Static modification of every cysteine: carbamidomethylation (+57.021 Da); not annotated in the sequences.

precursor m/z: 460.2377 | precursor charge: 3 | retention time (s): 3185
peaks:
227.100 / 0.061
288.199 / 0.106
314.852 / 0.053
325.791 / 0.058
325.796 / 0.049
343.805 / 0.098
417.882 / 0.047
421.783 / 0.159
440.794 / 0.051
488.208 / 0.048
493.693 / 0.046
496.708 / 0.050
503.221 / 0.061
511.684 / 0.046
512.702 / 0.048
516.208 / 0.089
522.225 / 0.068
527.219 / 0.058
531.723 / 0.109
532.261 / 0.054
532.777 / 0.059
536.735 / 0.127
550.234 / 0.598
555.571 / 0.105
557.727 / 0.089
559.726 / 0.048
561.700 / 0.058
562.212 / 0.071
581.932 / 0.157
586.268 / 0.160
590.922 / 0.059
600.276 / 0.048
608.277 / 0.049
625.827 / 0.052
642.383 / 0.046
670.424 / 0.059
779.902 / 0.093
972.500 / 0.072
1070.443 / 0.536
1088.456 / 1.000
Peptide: MFKPETLEDIR
Estimated confidence: 60%
Matched peaks: {"288.199": "y2 +IR", "972.500": "y8"}

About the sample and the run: Sample from Cuniculiplasma divulgatum. The sample: strain: S5 (JCM 30642T); material: cells; medium: modified DSMZ medium 88. Cleaved with trypsin.